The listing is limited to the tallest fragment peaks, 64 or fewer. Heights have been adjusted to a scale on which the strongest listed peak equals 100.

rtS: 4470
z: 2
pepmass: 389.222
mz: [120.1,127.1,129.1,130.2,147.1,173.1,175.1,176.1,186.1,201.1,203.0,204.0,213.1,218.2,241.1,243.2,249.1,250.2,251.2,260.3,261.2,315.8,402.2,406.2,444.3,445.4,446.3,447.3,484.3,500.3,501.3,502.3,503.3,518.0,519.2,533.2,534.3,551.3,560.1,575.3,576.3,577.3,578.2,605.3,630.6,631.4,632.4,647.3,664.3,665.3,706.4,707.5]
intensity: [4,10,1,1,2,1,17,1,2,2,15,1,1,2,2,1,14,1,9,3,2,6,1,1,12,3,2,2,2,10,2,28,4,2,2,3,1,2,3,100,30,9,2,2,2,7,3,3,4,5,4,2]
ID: AMMLLAK
Confidence in the match: firm, 99%
Mods: none; Chemical formula: C34H64N8O8S2; Theoretical neutral mass: 776.4289 Da; Bond coverage: 4 of 6; From protein: Citrate synthase (B9G79_06715, A0A1Z3N722); Location: 136-142; Precursor neutral mass: 776.429 Da; Residues the ladder does not order: L4-A6
Annotated peaks: 147.1 y1, 175.1 a2, 201.1 y2-17, 203.0 b2, 444.3 y4, 445.4 y4 iso1, 575.3 y5, 576.3 y5 iso1, 631.4 b6, 632.4 b6 iso1, 706.4 y6, 707.5 y6 iso1

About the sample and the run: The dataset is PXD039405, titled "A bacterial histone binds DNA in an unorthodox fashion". Conditions of this sample: organism: Bdellovibrio bacteriovorus; material: cells; extract: sucrose gradient top fraction (soluble cytosolic proteins); method: LTQ Orbitrap Velos, CID, 120 min stepped gradient. Cleaved with trypsin. MS/MS fragmentation: CID. Low-resolution MS/MS; allow 0.5 m/z on fragment masses.